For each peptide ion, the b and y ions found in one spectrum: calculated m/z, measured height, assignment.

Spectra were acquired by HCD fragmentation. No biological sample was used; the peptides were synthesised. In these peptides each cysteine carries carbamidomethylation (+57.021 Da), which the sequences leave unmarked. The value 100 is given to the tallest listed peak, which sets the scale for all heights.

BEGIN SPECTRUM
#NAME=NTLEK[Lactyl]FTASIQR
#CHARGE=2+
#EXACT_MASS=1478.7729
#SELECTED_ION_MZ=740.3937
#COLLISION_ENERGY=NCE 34
| M/Z | Abundance | Ion |
| ----- | ----- | ----- |
| 175.119 | 22 | y1+ |
| 216.098 | 46 | b2+ |
| 303.178 | 14 | y2+ |
| 329.182 | 16 | b3+ |
| 416.262 | 9 | y3+ |
| 458.225 | 10 | b4+ |
| 503.294 | 30 | y4+ |
| 511.785 | 3 | y8++ |
| 574.331 | 31 | y5+ |
| 658.341 | 5 | b5+ |
| 675.378 | 70 | y6+ |
| 822.447 | 100 | y7+ |
| 977.494 | 4 | b8+ |
| 1022.563 | 70 | y8+ |
| 1151.605 | 77 | y9+ |
| 1264.690 | 30 | y10+ |
END SPECTRUM

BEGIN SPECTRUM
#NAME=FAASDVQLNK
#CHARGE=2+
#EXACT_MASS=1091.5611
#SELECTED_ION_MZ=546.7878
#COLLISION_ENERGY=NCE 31
| M/Z | Abundance | Ion |
| ----- | ----- | ----- |
| 147.113 | 80 | y1+ |
| 219.113 | 100 | b2+ |
| 261.156 | 23 | y2+ |
| 290.150 | 18 | b3+ |
| 301.187 | 1 | y5++ |
| 374.240 | 18 | y3+ |
| 437.735 | 2 | y8++ |
| 502.298 | 31 | y4+ |
| 591.277 | 5 | b6+ |
| 601.367 | 18 | y5+ |
| 716.394 | 16 | y6+ |
| 803.426 | 39 | y7+ |
| 874.463 | 71 | y8+ |
| 945.500 | 21 | y9+ |
END SPECTRUM

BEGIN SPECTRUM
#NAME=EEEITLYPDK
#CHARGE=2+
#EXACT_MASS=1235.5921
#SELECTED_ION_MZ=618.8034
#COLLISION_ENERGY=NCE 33
| M/Z | Abundance | Ion |
| ----- | ----- | ----- |
| 147.113 | 16 | y1+ |
| 259.092 | 15 | b2+ |
| 262.140 | 10 | y2+ |
| 359.193 | 100 | y3+ |
| 388.135 | 7 | b3+ |
| 522.256 | 38 | y4+ |
| 635.340 | 13 | y5+ |
| 736.388 | 40 | y6+ |
| 849.472 | 11 | y7+ |
| 978.514 | 11 | y8+ |
END SPECTRUM

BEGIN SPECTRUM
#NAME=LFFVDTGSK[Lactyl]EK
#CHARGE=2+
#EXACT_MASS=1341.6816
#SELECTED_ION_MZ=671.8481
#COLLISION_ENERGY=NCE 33
| M/Z | Abundance | Ion |
| ----- | ----- | ----- |
| 147.113 | 34 | y1+ |
| 261.160 | 99 | b2+ |
| 276.155 | 4 | y2+ |
| 408.228 | 25 | b3+ |
| 476.271 | 16 | y3+ |
| 563.304 | 11 | y4+ |
| 620.325 | 25 | y5+ |
| 622.324 | 4 | b5+ |
| 721.373 | 55 | y6+ |
| 723.371 | 6 | b6+ |
| 836.400 | 100 | y7+ |
| 935.468 | 60 | y8+ |
| 1082.536 | 82 | y9+ |
END SPECTRUM

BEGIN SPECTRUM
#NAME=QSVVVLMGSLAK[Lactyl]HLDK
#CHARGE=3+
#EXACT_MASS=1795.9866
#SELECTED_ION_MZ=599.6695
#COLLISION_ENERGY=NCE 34
| M/Z | Abundance | Ion |
| ----- | ----- | ----- |
| 147.113 | 44 | y1+ |
| 216.098 | 13 | b2+ |
| 262.140 | 21 | y2+ |
| 315.166 | 14 | b3+ |
| 375.224 | 11 | y3+ |
| 392.222 | 10 | y6++ |
| 492.280 | 6 | y8++ |
| 512.283 | 42 | y4+ |
| 520.790 | 26 | y9++ |
| 586.311 | 29 | y10++ |
| 642.853 | 31 | y11++ |
| 643.363 | 12 | b12++ |
| 692.387 | 12 | y12++ |
| 712.399 | 40 | y5+ |
| 783.436 | 73 | y6+ |
| 896.520 | 24 | y7+ |
| 983.552 | 22 | y8+ |
| 1040.573 | 100 | y9+ |
| 1171.614 | 56 | y10+ |
| 1284.698 | 18 | y11+ |
| 1285.718 | 12 | b12+ |
END SPECTRUM

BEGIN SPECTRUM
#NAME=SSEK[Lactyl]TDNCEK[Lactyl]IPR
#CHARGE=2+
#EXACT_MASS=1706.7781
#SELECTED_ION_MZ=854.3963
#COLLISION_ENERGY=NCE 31
| M/Z | Abundance | Ion |
| ----- | ----- | ----- |
| 175.071 | 8 | b2+ |
| 175.119 | 24 | y1+ |
| 272.172 | 100 | y2+ |
| 304.114 | 1 | b3+ |
| 385.256 | 18 | y3+ |
| 494.748 | 1 | y7++ |
| 497.693 | 1 | b8++ |
| 504.230 | 11 | b4+ |
| 585.372 | 5 | y4+ |
| 605.278 | 1 | b5+ |
| 702.843 | 1 | y10++ |
| 714.414 | 11 | y5+ |
| 718.814 | 2 | b11++ |
| 810.880 | 3 | y12++ |
| 834.348 | 2 | b7+ |
END SPECTRUM

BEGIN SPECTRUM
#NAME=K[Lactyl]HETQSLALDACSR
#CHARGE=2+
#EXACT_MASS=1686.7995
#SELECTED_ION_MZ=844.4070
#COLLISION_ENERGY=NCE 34
| M/Z | Abundance | Ion |
| ----- | ----- | ----- |
| 175.119 | 18 | y1+ |
| 338.182 | 100 | b2+ |
| 467.225 | 30 | b3+ |
| 496.745 | 3 | y9++ |
| 568.273 | 9 | b4+ |
| 696.331 | 6 | b5+ |
| 792.367 | 5 | y7+ |
| 896.447 | 4 | b7+ |
| 967.484 | 5 | b8+ |
END SPECTRUM

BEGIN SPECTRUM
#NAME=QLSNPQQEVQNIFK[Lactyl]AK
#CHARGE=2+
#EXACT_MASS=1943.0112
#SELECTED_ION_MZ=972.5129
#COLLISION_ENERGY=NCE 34
| M/Z | Abundance | Ion |
| ----- | ----- | ----- |
| 147.113 | 51 | y1+ |
| 218.150 | 49 | y2+ |
| 242.150 | 100 | b2+ |
| 329.182 | 43 | b3+ |
| 418.266 | 71 | y3+ |
| 443.225 | 19 | b4+ |
| 565.334 | 52 | y4+ |
| 678.419 | 20 | y5+ |
| 792.461 | 31 | y6+ |
| 920.520 | 38 | y7+ |
| 1019.588 | 35 | y8+ |
| 1148.631 | 28 | y9+ |
| 1501.801 | 35 | y12+ |
END SPECTRUM

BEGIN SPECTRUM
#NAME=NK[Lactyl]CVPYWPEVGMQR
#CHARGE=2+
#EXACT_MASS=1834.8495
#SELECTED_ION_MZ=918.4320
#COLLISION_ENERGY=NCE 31
| M/Z | Abundance | Ion |
| ----- | ----- | ----- |
| 175.119 | 6 | y1+ |
| 303.178 | 2 | y2+ |
| 315.166 | 81 | b2+ |
| 408.705 | 1 | y7++ |
| 434.218 | 1 | y3+ |
| 491.239 | 9 | y4+ |
| 501.745 | 1 | y8++ |
| 590.308 | 5 | y5+ |
| 631.803 | 4 | y10++ |
| 681.337 | 1 | y11++ |
| 719.350 | 2 | y6+ |
| 816.403 | 35 | y7+ |
| 1002.483 | 10 | y8+ |
| 1165.546 | 3 | y9+ |
| 1246.556 | 1 | b9+ |
| 1262.599 | 100 | y10+ |
| 1361.667 | 8 | y11+ |
| 1533.687 | 1 | b12+ |
END SPECTRUM

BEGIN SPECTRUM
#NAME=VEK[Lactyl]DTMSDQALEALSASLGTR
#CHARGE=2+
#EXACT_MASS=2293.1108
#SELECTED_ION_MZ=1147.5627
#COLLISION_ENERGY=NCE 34
| M/Z | Abundance | Ion |
| ----- | ----- | ----- |
| 175.119 | 53 | y1+ |
| 229.118 | 20 | b2+ |
| 333.188 | 31 | y3+ |
| 429.234 | 30 | b3+ |
| 446.272 | 22 | y4+ |
| 533.304 | 35 | y5+ |
| 544.261 | 9 | b4+ |
| 604.341 | 27 | y6+ |
| 645.309 | 11 | b5+ |
| 691.373 | 100 | y7+ |
| 776.349 | 7 | b6+ |
| 804.457 | 46 | y8+ |
| 875.495 | 83 | y9+ |
| 1004.537 | 64 | y10+ |
| 1117.621 | 66 | y11+ |
| 1177.504 | 8 | b10+ |
| 1188.658 | 52 | y12+ |
| 1316.717 | 56 | y13+ |
| 1431.744 | 34 | y14+ |
| 1518.776 | 97 | y15+ |
| 1649.816 | 32 | y16+ |
| 1750.864 | 17 | y17+ |
| 1865.891 | 15 | y18+ |
END SPECTRUM

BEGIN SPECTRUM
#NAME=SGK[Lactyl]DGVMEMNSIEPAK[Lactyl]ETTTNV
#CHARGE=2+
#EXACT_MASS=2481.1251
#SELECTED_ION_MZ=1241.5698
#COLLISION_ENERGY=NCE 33
| M/Z | Abundance | Ion |
| ----- | ----- | ----- |
| 232.129 | 49 | y2+ |
| 333.177 | 55 | y3+ |
| 345.177 | 81 | b3+ |
| 460.204 | 60 | b4+ |
| 616.294 | 100 | b6+ |
| 1032.521 | 49 | y9+ |
END SPECTRUM